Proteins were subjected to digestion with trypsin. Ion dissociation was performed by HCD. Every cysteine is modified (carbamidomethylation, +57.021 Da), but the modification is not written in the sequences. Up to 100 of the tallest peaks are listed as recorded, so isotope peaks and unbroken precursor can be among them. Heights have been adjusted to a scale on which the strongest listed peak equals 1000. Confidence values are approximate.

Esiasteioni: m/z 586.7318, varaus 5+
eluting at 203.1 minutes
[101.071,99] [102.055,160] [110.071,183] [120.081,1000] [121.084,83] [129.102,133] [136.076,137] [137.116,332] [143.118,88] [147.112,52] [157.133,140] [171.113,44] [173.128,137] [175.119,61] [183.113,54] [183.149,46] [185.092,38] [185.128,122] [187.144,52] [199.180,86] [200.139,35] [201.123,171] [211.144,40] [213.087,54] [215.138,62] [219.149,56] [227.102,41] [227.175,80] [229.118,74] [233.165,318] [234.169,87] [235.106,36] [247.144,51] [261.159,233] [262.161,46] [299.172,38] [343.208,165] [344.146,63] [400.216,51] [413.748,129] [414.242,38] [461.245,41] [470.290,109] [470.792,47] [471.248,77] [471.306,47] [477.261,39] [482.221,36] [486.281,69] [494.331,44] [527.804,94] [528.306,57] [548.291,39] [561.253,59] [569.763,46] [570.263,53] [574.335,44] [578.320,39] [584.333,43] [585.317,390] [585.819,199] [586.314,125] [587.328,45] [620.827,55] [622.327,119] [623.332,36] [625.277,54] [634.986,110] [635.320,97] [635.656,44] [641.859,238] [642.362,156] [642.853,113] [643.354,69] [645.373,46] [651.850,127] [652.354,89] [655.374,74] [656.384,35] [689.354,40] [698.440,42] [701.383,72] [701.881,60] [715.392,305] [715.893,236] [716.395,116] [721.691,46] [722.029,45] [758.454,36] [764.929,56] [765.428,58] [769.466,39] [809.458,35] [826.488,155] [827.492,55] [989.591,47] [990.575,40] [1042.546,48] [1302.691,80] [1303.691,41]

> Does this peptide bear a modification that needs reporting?
The answer is no.

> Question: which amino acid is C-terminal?
Residue: arginine (R).

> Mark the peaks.
175.12 = y1 +R, 343.21 = y3 +PA, 471.31 = y4 +K, 769.47 = y7 +ANL, 826.49 = y8 +G, 413.75 = y8++, 470.29 = y9++ +I, 527.80 = y10++ +D, 641.86 = y12++ +LD, 715.39 = y13++ +F, 477.26 = y13+++, 764.93 = y14++ +V, 261.16 = b2 +FL, 1302.69 = b12, 651.85 = b12++, 701.38 = b13++ +V, 809.46 = y8-NH3, 486.28 = b9-H2O++, 578.32 = b11-H2O++, 233.17 = a2, 143.12 = int(IG-CO), 171.11 = int(IG), 185.09 = int(SP), 187.14 = int(TL-CO), 199.18 = int(LL-CO), 200.14 = int(KA), 201.12 = int(LD-CO), 215.14 = int(TL), 219.15 = int(VF-CO), 227.18 = int(LL), 229.12 = int(LD), 247.14 = int(VF), 299.17 = int(ANL), 344.15 = int(LDD), 102.06 = immonium E, 120.08 = immonium F, 121.08 = immonium F M+1, 234.17 = a2 M+1, 262.16 = b2 M+1, 470.79 = y9++ M+1, 528.31 = y10++ M+1, 642.36 = y12++ M+1, 652.35 = b12++ M+1, 701.88 = b13++ M+1, 715.89 = y13++ M+1, 716.40 = y13++ M+2, 765.43 = y14++ M+1, 827.49 = y8 M+1, 1303.69 = b12 M+1

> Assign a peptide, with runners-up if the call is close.
FLLDTLKASPSEVVFLDDIGANLKPAR
Assignment confidence: 0.99

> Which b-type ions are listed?
b2, b12 and b13.

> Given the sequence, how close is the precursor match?
With a calculated m/z of 586.7265, the error comes to +9.1 ppm.